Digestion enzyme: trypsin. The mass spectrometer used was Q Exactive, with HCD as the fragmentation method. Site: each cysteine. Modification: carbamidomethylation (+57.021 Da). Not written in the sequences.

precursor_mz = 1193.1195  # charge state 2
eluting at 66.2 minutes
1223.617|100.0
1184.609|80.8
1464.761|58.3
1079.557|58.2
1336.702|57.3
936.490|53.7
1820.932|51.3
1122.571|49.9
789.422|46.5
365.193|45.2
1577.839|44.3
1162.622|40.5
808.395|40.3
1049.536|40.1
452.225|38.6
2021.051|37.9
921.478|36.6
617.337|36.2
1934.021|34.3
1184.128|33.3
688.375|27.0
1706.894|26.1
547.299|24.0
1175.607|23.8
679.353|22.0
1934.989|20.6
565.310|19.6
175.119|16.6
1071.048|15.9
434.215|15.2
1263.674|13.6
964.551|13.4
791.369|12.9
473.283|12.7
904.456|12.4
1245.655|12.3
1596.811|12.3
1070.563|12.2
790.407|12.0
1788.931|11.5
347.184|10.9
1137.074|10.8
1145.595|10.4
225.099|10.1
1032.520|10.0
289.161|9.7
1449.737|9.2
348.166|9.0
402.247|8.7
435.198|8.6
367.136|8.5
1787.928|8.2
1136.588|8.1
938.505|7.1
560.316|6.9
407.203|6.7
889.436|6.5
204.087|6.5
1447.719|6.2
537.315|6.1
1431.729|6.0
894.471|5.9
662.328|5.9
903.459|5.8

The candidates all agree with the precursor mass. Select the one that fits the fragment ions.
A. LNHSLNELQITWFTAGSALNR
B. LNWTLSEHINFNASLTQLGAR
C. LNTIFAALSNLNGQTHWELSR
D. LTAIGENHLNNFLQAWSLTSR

Answer: A (LNHSLNELQITWFTAGSALNR).

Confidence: 0.99
Annotated peaks:
175.119,y(1)
225.099,internal HS
289.161,y(2)
347.184,b(3)-18
348.166,b(3)-17
365.193,b(3)
402.247,y(3)
434.215,b(4)-18
435.198,b(4)-17
452.225,b(4)
473.283,y(4)
537.315,a(5)
547.299,b(5)-18
560.316,y(5)
565.310,b(5)
617.337,y(6)
662.328,b(6)-17
679.353,b(6)
688.375,y(7)
789.422,y(8)
790.407,b(13)-17^2
791.369,b(7)-17
808.395,b(7)
904.456,b(8)-17
921.478,b(8)
936.490,y(9)
1032.520,b(9)-17
1049.536,b(9)
1071.048,y(19)-17^2
1079.557,y(19)^2
1122.571,y(10)
1136.588,y(20)^2
1145.595,b(10)-17
1162.622,b(10)
1184.609,parent-17^2
1223.617,y(11)
1245.655,b(11)-18
1263.674,b(11)
1336.702,y(12)
1431.729,b(12)-18
1449.737,b(12)
1464.761,y(13)
1577.839,y(14)
1596.811,b(13)
1706.894,y(15)
1820.932,y(16)
1934.021,y(17)
2021.051,y(18)